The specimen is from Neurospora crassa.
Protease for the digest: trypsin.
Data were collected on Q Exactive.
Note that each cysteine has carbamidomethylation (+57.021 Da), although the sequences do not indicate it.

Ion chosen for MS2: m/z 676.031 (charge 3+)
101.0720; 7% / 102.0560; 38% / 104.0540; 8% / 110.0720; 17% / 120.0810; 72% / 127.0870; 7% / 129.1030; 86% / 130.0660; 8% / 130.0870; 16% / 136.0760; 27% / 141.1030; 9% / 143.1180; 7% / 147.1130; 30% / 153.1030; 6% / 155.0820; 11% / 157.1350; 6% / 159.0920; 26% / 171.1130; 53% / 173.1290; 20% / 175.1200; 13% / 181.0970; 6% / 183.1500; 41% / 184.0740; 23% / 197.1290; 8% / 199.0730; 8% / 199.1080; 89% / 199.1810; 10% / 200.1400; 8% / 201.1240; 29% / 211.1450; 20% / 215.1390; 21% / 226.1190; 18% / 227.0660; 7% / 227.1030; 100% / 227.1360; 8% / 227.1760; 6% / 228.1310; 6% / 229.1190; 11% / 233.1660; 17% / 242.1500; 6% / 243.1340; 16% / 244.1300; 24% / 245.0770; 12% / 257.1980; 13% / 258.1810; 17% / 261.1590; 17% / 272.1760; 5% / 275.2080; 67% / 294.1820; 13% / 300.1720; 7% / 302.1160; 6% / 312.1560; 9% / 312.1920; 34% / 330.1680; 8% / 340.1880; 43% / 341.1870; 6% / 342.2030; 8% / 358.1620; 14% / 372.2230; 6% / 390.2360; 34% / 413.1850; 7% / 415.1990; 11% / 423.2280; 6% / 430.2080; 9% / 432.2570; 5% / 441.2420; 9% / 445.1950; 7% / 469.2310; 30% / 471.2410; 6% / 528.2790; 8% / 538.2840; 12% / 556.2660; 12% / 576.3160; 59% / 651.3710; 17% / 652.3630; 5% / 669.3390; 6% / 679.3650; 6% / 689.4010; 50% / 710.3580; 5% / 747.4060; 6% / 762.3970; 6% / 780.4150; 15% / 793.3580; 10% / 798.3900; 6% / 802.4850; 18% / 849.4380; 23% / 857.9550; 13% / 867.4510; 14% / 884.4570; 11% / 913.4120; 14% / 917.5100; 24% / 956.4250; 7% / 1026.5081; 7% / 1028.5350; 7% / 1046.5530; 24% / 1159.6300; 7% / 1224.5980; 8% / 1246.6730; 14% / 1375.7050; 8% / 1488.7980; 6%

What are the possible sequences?
#1 TPLPEIESLEDILWDKK 98%

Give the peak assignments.
147.1130  y1+
275.2080  y2+
390.2360  y3+
576.3160  y4+
689.4010  y5+
802.4850  y6+
917.5100  y7+
1046.5530  y8+
1159.6300  y9+
1246.6730  y10+
1375.7050  y11+
1488.7980  y12+
857.9550  y14++
199.1080  b2+
312.1920  b3+
538.2840  b5+
651.3710  b6+
780.4150  b7+
867.4510  b8+
1224.5980  b11+
129.1030  y1-H2O+
130.0870  y1-NH3+
257.1980  y2-H2O+
258.1810  y2-NH3+
372.2230  y3-H2O+
1028.5350  y8-H2O+
181.0970  b2-H2O+
294.1820  b3-H2O+
762.3970  b7-H2O+
849.4380  b8-H2O+
171.1130  a2+
173.1290  internal SL-CO
183.1500  internal PL-CO
199.1810  internal IL-CO
201.1240  internal SL
211.1450  internal PL
215.1390  internal EI-CO
227.0660  internal ED-H2O
227.1030  internal PE
227.1760  internal IL
229.1190  internal DI
243.1340  internal EI
244.1300  internal DK
245.0770  internal ED
272.1760  internal LW-CO
300.1720  internal LW
302.1160  internal WD
312.1560  internal IES-H2O
330.1680  internal IES
340.1880  internal LPE
342.2030  internal DIL
358.1620  internal LED
415.1990  internal LWD
430.2080  internal WDK
445.1950  internal SLED
469.2310  internal PEIE
528.2790  internal DILW
556.2660  internal PEIES
679.3650  internal PLPEIE
102.0560  imm. E
159.0920  imm. W

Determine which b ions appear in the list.
b2, b3, b5, b6, b7, b8 and b11.